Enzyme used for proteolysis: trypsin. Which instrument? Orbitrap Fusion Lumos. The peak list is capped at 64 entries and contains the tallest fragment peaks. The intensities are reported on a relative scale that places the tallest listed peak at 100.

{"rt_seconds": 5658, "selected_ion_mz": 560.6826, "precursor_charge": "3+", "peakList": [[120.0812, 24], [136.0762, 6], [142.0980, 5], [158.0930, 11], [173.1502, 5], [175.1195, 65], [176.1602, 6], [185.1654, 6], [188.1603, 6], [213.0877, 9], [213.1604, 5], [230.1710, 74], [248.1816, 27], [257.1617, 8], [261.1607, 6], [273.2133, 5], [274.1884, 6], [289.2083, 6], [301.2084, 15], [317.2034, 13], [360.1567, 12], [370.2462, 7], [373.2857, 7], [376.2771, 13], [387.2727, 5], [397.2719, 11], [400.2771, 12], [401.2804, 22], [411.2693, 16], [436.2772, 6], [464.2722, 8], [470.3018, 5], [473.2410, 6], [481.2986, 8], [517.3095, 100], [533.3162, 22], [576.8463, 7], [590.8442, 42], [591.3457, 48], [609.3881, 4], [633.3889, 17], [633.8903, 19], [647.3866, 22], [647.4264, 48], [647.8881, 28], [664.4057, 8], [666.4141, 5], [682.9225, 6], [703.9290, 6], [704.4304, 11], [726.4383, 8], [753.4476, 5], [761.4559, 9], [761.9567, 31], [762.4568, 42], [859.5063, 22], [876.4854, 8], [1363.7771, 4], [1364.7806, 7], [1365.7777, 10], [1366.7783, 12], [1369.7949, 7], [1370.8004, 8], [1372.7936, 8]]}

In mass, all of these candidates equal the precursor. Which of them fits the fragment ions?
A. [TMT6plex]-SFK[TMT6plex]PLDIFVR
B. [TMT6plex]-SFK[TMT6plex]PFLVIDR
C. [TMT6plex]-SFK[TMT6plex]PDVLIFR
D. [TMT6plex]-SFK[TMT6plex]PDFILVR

Best fit: D

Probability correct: 99%
Labelled peaks: 120.0812 F immonium, 158.0930 y1-NH3, 175.1195 y1, 185.1654 int LV-CO, 213.0877 int PD, 213.1604 int LV, 230.1710 intact tag, 257.1617 y2-NH3, 261.1607 int FI, 274.1884 y2, 289.2083 a1, 317.2034 b1, 360.1567 int PDF, 370.2462 y3-NH3, 387.2727 y3, 411.2693 b3 2+, 436.2772 a2, 464.2722 b2, 473.2410 int PDFI, 517.3095 b5 2+, 590.8442 b6 2+, 591.3457 b6 2+ isotope, 647.3866 b7 2+, 647.4264 y5, 647.8881 b7 2+ isotope, 703.9290 b8 2+, 704.4304 b8 2+ isotope, 762.4568 y6, 859.5063 y7